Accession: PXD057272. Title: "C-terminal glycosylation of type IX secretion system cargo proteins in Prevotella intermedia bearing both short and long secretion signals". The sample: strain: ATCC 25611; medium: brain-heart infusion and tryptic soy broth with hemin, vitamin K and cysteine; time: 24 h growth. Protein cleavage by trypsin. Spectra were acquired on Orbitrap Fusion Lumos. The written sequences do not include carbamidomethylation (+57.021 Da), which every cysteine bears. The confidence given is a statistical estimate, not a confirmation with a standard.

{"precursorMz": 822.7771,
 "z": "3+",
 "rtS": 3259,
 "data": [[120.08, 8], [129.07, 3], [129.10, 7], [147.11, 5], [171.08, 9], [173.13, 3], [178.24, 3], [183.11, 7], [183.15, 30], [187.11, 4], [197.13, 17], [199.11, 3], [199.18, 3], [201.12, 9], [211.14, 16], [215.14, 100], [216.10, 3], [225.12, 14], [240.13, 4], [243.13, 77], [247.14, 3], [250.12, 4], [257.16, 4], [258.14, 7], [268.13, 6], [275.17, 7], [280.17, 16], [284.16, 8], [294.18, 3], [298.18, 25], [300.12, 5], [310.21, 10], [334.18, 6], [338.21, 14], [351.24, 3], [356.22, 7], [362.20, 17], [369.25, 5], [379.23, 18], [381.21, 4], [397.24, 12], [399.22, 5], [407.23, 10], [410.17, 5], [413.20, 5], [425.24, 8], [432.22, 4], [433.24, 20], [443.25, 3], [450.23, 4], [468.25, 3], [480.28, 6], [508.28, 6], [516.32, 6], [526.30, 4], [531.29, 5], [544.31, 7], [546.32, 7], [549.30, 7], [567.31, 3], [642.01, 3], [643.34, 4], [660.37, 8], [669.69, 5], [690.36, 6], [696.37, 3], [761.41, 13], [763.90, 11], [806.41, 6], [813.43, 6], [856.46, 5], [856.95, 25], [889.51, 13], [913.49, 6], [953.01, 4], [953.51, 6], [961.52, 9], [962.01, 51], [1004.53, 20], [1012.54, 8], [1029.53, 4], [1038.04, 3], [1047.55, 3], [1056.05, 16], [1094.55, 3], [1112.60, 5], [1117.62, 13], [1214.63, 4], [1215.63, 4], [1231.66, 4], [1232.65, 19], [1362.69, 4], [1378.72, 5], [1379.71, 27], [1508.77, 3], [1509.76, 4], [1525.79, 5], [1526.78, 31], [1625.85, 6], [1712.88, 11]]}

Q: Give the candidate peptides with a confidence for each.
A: ELISTPISVFFN[Deamidated]IDKTNIASQK
Conf.: 98%
Other contenders: none in contention

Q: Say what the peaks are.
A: y1 +K at 147.11 | y2 +Q at 275.17 | y3 +S at 362.20 | y4 +A at 433.24 | y5 +I at 546.32 | y6 +N at 660.37 | y7 +T at 761.41 | y7²⁺ at 381.21 | y8 +K at 889.51 | y9 +D at 1004.53 | y10 +I at 1117.62 | y11 +N[Deamidated] at 1232.65 | y12 +F at 1379.71 | y12²⁺ at 690.36 | y13 +F at 1526.78 | y13²⁺ at 763.90 | y14 +V at 1625.85 | y14²⁺ at 813.43 | y15 +S at 1712.88 | y15²⁺ at 856.95 | y16²⁺ +I at 913.49 | y17²⁺ +P at 962.01 | y18²⁺ +T at 1012.54 | y19²⁺ +S at 1056.05 | y20²⁺ +I at 1112.60 | b2 +EL at 243.13 | b3 +I at 356.22 | b4 +S at 443.25 | y1-H2O at 129.10 | y2-H2O at 257.16 | y2-NH3 at 258.14 | y6-NH3 at 643.34 | y11-H2O at 1214.63 | y11-NH3 at 1215.63 | y12-NH3 at 1362.69 | y13-H2O at 1508.77 | y13-NH3 at 1509.76 | y17-H2O²⁺ at 953.01 | y17-NH3²⁺ at 953.51 | y19-NH3²⁺ at 1047.55 | b2-H2O at 225.12 | b3-H2O at 338.21 | b4-H2O at 425.24 | a2 at 215.14 | int. IS-CO at 173.13 | int. IS-H2O at 183.11 | int. PI-CO at 183.15 | int. SV at 187.11 | int. TP at 199.11 | int. IS at 201.12 | int. PI at 211.14 | int. TN at 216.10 | int. VF at 247.14 | int. PIS-H2O at 280.17 | int. PIS at 298.18 | int. SVF at 334.18 | int. PISV at 397.24 | int. ISTP at 399.22 | int. FFN[Deamidated] at 410.17 | int. PISVF at 544.31 | imm(F) at 120.08

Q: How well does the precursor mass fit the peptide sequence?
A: From the calculated m/z, 822.7757, an error of +1.7 ppm follows.